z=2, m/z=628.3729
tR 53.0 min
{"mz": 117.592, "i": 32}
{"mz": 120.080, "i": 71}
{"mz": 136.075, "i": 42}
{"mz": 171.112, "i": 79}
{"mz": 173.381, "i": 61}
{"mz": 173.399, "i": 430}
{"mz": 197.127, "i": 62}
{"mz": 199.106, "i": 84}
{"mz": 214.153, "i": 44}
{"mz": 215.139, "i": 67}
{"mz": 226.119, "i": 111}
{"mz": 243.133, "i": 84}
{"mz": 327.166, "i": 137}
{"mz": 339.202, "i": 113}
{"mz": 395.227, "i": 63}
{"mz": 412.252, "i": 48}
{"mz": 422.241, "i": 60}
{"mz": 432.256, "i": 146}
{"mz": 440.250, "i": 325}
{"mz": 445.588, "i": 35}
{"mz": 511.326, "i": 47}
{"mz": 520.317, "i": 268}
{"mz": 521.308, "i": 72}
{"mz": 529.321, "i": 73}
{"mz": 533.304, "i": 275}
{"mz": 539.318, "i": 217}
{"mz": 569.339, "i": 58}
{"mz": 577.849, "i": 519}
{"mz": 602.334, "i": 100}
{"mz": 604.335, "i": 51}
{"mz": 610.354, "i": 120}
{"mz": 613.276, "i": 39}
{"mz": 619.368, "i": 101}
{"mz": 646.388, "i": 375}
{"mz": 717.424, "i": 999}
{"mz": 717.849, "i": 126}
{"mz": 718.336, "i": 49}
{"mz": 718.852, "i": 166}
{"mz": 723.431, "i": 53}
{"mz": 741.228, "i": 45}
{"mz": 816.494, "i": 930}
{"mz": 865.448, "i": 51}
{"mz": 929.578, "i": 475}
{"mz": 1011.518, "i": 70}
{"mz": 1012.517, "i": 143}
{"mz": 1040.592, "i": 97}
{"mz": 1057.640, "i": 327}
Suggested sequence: TPQLVAITGSLR
Est. probability: 0.99
Modified residues: none | Elemental formula: C55H98N16O17 | Protein: Gamma-aminobutyraldehyde dehydrogenase (prr, A0A0D8FY51) | Protein positions: 218-229
Ions assigned:
{"mz": 117.592, "i": 32} [none]
{"mz": 120.080, "i": 71} [none]
{"mz": 136.075, "i": 42} [none]
{"mz": 171.112, "i": 79} [a2]
{"mz": 173.381, "i": 61} [none]
{"mz": 173.399, "i": 430} [none]
{"mz": 197.127, "i": 62} [internal-IT-H2O]
{"mz": 199.106, "i": 84} [b2]
{"mz": 214.153, "i": 44} [none]
{"mz": 215.139, "i": 67} [internal-IT]
{"mz": 226.119, "i": 111} [internal-PQ]
{"mz": 243.133, "i": 84} [none]
{"mz": 327.166, "i": 137} [b3]
{"mz": 339.202, "i": 113} [internal-PQL]
{"mz": 395.227, "i": 63} [none]
{"mz": 412.252, "i": 48} [a4]
{"mz": 422.241, "i": 60} [b4-H2O]
{"mz": 432.256, "i": 146} [y4]
{"mz": 440.250, "i": 325} [b4]
{"mz": 445.588, "i": 35} [none]
{"mz": 511.326, "i": 47} [a5]
{"mz": 520.317, "i": 268} [y10-H2O²⁺]
{"mz": 521.308, "i": 72} [b5-H2O]
{"mz": 529.321, "i": 73} [y10²⁺]
{"mz": 533.304, "i": 275} [y5]
{"mz": 539.318, "i": 217} [b5]
{"mz": 569.339, "i": 58} [y11-NH3²⁺]
{"mz": 577.849, "i": 519} [y11²⁺]
{"mz": 602.334, "i": 100} [none]
{"mz": 604.335, "i": 51} [none]
{"mz": 610.354, "i": 120} [b6]
{"mz": 613.276, "i": 39} [none]
{"mz": 619.368, "i": 101} [precursor-H2O²⁺]
{"mz": 646.388, "i": 375} [y6]
{"mz": 717.424, "i": 999} [y7]
{"mz": 717.849, "i": 126} [none]
{"mz": 718.336, "i": 49} [none]
{"mz": 718.852, "i": 166} [none]
{"mz": 723.431, "i": 53} [none]
{"mz": 741.228, "i": 45} [none]
{"mz": 816.494, "i": 930} [y8]
{"mz": 865.448, "i": 51} [none]
{"mz": 929.578, "i": 475} [y9]
{"mz": 1011.518, "i": 70} [none]
{"mz": 1012.517, "i": 143} [none]
{"mz": 1040.592, "i": 97} [none]
{"mz": 1057.640, "i": 327} [y10]

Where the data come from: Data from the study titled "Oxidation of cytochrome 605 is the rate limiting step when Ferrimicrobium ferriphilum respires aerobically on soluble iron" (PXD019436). Organism(s): Ferrimicrobium acidiphilum DSM 19497. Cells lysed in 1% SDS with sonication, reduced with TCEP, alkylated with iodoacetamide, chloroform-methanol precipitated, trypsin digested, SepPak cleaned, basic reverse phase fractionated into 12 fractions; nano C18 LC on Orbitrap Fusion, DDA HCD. Proteins were proteolysed with trypsin. Mass spectrometer Orbitrap Fusion, fragmentation HCD.